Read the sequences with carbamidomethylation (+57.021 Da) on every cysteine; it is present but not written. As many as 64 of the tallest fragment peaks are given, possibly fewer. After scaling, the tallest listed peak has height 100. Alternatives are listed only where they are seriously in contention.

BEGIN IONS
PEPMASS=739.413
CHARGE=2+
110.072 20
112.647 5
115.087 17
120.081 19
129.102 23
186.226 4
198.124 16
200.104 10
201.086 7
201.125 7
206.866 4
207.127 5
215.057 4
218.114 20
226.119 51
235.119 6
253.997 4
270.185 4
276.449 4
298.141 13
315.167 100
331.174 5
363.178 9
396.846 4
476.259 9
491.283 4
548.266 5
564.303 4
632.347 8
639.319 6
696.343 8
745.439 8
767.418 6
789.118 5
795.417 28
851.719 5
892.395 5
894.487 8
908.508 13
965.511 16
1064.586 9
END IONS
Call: [Carbamyl]-LLPHQLYGVVPQA (highly likely)
PTMs: carbamylation on the N-terminus; Formula: C69H108N18O18; Intensity explained: 69%; Bonds covered: 8 of 12; Taxon: Homo sapiens; Observed mass: 1476.811 Da; Stretches of unproven order: L1-L2, P3-Q5, Q12-A13
Labelled peaks: {"218.114": "y2", "315.167": "y3", "270.185": "b2", "632.347": "b5", "745.439": "b6", "908.508": "b7", "965.511": "b8", "1064.586": "b9", "200.104": "y2-H2O", "201.086": "y2-NH3", "298.141": "y3-NH3", "129.102": "a1", "198.124": "int. PQ-CO", "226.119": "int. PQ", "235.119": "int. PH", "363.178": "int. PHQ", "476.259": "int. LPHQ", "696.343": "int. PHQLYG", "110.072": "immonium H"}

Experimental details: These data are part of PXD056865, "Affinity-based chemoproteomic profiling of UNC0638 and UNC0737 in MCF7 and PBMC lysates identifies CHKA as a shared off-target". Derived from Homo sapiens. Sample conditions: strain: MCF7; material: whole cell lysate; extract: affinity pull-down on immobilised UNC0965 (biotinylated UNC0638). Proteins were subjected to digestion with trypsin. The data come from Q Exactive. The peak lists were processed by MaxQuant, which moves fragments of known charge to their 1+ m/z.